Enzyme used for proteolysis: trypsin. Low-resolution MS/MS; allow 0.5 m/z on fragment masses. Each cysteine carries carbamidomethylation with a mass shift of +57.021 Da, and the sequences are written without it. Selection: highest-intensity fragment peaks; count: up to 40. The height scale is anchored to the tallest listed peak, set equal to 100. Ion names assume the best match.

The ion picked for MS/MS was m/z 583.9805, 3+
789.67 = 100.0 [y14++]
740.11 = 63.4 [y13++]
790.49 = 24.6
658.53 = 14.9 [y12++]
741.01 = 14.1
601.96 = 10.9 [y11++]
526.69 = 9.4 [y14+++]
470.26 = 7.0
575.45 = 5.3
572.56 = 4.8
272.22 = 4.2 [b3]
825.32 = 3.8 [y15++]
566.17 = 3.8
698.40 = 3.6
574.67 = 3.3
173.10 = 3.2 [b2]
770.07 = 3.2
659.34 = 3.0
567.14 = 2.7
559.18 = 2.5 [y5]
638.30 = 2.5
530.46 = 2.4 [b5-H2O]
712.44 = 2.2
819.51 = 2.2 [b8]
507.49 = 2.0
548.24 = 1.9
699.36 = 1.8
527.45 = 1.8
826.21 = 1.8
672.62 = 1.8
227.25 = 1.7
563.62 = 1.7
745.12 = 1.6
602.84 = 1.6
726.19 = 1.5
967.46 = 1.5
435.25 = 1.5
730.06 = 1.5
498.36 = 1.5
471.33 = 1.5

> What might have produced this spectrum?
TAVYLAAEEDKLDALK (confidence 99%)

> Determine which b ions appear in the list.
b2, b3 and b8.

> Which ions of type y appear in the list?
y5, y11, y12, y13, y14 and y15.